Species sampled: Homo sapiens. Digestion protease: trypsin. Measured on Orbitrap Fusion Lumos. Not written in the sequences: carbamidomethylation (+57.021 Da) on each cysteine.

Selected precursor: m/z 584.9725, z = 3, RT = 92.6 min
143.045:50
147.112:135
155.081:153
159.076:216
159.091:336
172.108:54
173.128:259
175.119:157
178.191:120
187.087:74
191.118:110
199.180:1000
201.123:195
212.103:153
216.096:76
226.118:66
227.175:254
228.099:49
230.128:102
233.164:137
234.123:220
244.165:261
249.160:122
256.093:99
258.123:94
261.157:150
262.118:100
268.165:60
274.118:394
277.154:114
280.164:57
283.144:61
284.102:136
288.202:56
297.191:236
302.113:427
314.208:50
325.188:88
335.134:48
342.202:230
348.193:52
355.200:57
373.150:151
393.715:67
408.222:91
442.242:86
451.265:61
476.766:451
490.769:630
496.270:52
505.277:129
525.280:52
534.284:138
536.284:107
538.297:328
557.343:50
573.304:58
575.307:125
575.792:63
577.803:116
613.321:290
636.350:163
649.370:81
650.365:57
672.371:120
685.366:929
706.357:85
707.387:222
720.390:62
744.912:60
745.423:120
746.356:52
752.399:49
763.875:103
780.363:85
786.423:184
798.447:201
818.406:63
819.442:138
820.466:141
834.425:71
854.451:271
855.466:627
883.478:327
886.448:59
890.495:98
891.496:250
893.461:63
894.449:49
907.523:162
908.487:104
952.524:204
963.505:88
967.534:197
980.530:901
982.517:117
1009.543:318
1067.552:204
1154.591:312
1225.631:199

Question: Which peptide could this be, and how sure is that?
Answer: LLDWASSPPHLQFNK (prob. 99%)

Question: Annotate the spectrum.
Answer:
mz,ion
199.180,a2
980.530,y8
490.769,y8 2+
159.091,Imm-W
883.478,y7
1154.591,y10
613.321,y11 2+
227.175,b2
342.202,b3
1067.552,y9
1225.631,y11
786.423,y6
373.150,int(DWA)
261.157,y2
534.284,y9 2+
147.112,y1
577.803,y10 2+
536.284,y4
763.875,y13 2+
408.222,y3
963.505,y8-NH3
325.188,y5 2+
442.242,y7 2+
706.357,y12 2+
649.370,y5
393.715,y6 2+
525.280,y9-H2O 2+
314.208,a3

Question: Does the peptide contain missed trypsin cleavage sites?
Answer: No missed sites.